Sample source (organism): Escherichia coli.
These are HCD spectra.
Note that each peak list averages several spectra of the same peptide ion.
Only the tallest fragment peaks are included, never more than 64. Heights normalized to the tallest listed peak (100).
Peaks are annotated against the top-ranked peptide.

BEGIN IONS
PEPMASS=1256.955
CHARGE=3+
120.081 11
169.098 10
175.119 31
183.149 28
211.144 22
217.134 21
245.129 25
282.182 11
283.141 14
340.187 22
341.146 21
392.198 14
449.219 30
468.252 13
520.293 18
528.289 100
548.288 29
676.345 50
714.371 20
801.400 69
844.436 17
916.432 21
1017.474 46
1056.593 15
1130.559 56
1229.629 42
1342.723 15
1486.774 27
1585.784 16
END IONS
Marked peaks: y1 at 175.119, y5 at 528.289, y6 at 714.371, y7 at 801.400, y8 at 916.432, y9 at 1017.474, y10 at 1130.559, y11 at 1229.629, y12 at 1342.723, y14 at 1486.774, b2 at 245.129, b3 at 392.198, b4 at 449.219, b5 at 548.288, b6 at 676.345, b8 at 844.436, b10 at 1056.593, a2 at 217.134, a5 at 520.293, PA internal at 169.098, PL-CO internal at 183.149, PL internal at 211.144, PAL internal at 282.182, PGQ internal at 283.141, PLE internal at 340.187, PLEGA internal at 468.252, imm(F) at 120.081
Peptide candidates:
1) PFFGVQPALVDNEGNPLEGATEGSLVITDSWPGQAR [99%]
Molecular formula: C168H254N44O55
Matched intensity: 95%
Bonds covered: 17 of 35
Protein's organism: Escherichia coli
Residues the ladder does not order: P1-F2, P7-A8, L9-V10, D11-E22, G23-S24, P32-A35